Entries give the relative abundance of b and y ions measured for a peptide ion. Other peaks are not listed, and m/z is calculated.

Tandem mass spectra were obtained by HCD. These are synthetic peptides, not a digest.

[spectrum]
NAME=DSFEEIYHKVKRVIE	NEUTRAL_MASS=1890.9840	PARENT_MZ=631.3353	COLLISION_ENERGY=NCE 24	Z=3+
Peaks
148.060 (8) = y1
203.066 (24) = b2
261.145 (2) = y2
350.135 (6) = b3
372.242 (2) = y6++
436.290 (4) = y7++
479.177 (6) = b4
504.819 (8) = y8++
586.351 (25) = y9++
608.220 (5) = b5
642.893 (24) = y10++
644.409 (3) = y5
707.414 (66) = y11++
721.304 (3) = b6
743.477 (2) = y6
771.936 (100) = y12++
816.431 (2) = b13++
845.470 (75) = y13++
871.572 (2) = y7
872.973 (2) = b14++
888.986 (3) = y14++

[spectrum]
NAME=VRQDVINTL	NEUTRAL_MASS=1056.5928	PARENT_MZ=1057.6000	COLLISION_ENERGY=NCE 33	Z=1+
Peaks
256.177 (17) = b2
384.235 (7) = b3
499.262 (100) = b4
598.331 (21) = b5
711.415 (10) = b6
825.458 (16) = b7
926.505 (10) = b8
958.532 (5) = y8

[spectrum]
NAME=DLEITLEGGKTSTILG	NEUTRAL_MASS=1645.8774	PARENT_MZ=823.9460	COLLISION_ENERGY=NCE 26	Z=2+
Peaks
189.123 (61) = y2
229.118 (40) = b2
302.207 (6) = y3
358.161 (100) = b3
471.245 (39) = b4
572.293 (31) = b5
579.306 (15) = b11++
591.335 (3) = y6
645.369 (23) = y13++
673.346 (11) = b13++
685.377 (15) = b6
719.430 (4) = y7
729.888 (9) = b14++
776.451 (10) = y8
786.430 (6) = b15++
814.419 (19) = b7
833.473 (43) = y9
871.441 (4) = b8
928.462 (4) = b9
962.515 (33) = y10
1056.557 (4) = b10
1075.599 (18) = y11
1157.605 (10) = b11
1176.647 (32) = y12
1244.637 (6) = b12
1289.731 (6) = y13
1345.685 (26) = b13
1458.769 (10) = b14

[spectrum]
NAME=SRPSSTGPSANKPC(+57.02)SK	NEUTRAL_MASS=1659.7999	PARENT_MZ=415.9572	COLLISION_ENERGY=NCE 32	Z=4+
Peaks
234.145 (16) = y2
244.140 (27) = b2
246.118 (9) = y4++
330.168 (40) = y9+++
367.187 (17) = y6++
394.175 (14) = y3
402.705 (13) = y7++
428.225 (23) = b4
446.221 (41) = y8++
491.228 (100) = y4
494.748 (34) = y9++
515.257 (30) = b5
523.258 (16) = y10++
619.323 (14) = y5
673.326 (22) = b7
733.366 (15) = y6
804.403 (17) = y7
891.435 (27) = y8

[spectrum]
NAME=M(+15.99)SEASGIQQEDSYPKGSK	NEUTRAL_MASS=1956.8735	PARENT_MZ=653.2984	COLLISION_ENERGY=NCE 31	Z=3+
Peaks
147.113 (7) = y1
234.145 (6) = y2
235.075 (54) = b2
258.661 (2) = y5++
291.166 (28) = y3
340.192 (2) = y6++
364.117 (33) = b3
383.708 (7) = y7++
419.261 (8) = y4
435.154 (14) = b4
441.222 (6) = y8++
505.743 (5) = y9++
516.314 (100) = y5
522.186 (4) = b5
569.772 (6) = y10++
579.208 (25) = b6
633.802 (19) = y11++
679.377 (16) = y6
690.344 (5) = y12++
692.292 (17) = b7
718.854 (27) = y13++
762.370 (53) = y14++
766.409 (36) = y7
797.889 (44) = y15++
820.351 (7) = b8
862.410 (24) = y16++
881.436 (54) = y8
905.926 (16) = y17++
1010.479 (49) = y9
1138.537 (33) = y10
1266.596 (10) = y11

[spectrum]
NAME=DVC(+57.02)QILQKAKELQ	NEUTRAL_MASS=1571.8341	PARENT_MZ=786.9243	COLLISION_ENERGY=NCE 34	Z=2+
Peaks
147.076 (100) = y1
215.103 (47) = b2
260.160 (53) = y2
375.133 (84) = b3
389.203 (5) = y3
493.260 (2) = b8++
503.192 (76) = b4
517.298 (39) = y4
535.832 (3) = y9++
588.335 (31) = y5
599.861 (5) = y10++
616.276 (52) = b5
657.348 (32) = b11++
679.877 (19) = y11++
713.890 (15) = b12++
716.430 (42) = y6
729.360 (13) = b6
844.489 (21) = y7
857.419 (5) = b7
957.573 (52) = y8
1056.551 (19) = b9
1070.657 (18) = y9
1184.646 (5) = b10
1198.715 (6) = y10
1313.688 (3) = b11

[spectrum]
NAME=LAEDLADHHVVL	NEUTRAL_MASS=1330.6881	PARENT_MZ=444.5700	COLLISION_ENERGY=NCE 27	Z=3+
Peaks
132.102 (88) = y1
185.128 (89) = b2
231.170 (76) = y2
302.682 (2) = y5++
314.171 (16) = b3
360.195 (3) = y6++
395.714 (4) = y7++
429.198 (18) = b4
452.256 (13) = y8++
467.298 (9) = y4
501.736 (100) = b9++
509.769 (19) = y9++
542.282 (8) = b5
551.270 (47) = b10++
574.291 (58) = y10++
600.804 (18) = b11++
604.357 (12) = y5
609.809 (98) = y11++
613.319 (2) = b6
719.383 (14) = y6
790.421 (24) = y7
865.405 (9) = b8
903.505 (7) = y8
1002.464 (35) = b9
1018.532 (11) = y9
1101.532 (1) = b10

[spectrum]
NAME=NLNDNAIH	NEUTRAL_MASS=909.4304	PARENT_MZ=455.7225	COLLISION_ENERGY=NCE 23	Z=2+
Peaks
156.077 (13) = y1
228.134 (30) = b2
269.161 (4) = y2
340.198 (3) = y3
342.177 (2) = b3
398.701 (10) = y7++
454.241 (6) = y4
457.204 (1) = b4
569.268 (15) = y5
683.311 (100) = y6
796.395 (4) = y7

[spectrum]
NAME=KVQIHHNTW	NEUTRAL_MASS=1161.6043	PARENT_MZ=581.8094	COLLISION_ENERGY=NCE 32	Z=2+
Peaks
205.097 (33) = y1
228.171 (16) = b2
306.145 (53) = y2
356.229 (21) = b3
372.219 (19) = b6++
429.241 (100) = b7++
469.313 (21) = b4
479.764 (83) = b8++
517.762 (7) = y8++
557.247 (83) = y4
606.372 (86) = b5
694.306 (72) = y5
743.431 (60) = b6
807.390 (29) = y6
857.474 (29) = b7
935.448 (48) = y7
1034.517 (47) = y8

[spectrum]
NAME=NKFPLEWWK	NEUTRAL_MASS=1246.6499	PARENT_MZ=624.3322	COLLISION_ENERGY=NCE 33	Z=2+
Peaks
147.113 (8) = y1
243.145 (43) = b2
333.192 (15) = y2
390.214 (56) = b3
429.729 (5) = y6++
487.266 (4) = b4
503.263 (2) = y7++
519.271 (20) = y3
567.311 (4) = y8++
648.314 (10) = y4
729.393 (2) = b6
761.398 (5) = y5
858.451 (100) = y6
915.472 (3) = b7
1005.519 (49) = y7

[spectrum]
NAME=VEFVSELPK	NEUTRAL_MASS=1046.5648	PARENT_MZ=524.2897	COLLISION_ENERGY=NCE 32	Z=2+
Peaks
147.113 (4) = y1
229.118 (87) = b2
244.166 (62) = y2
336.700 (1) = y6++
357.250 (15) = y3
376.187 (14) = b3
410.234 (2) = y7++
486.292 (5) = y4
573.324 (53) = y5
672.393 (34) = y6
819.461 (100) = y7
948.504 (24) = y8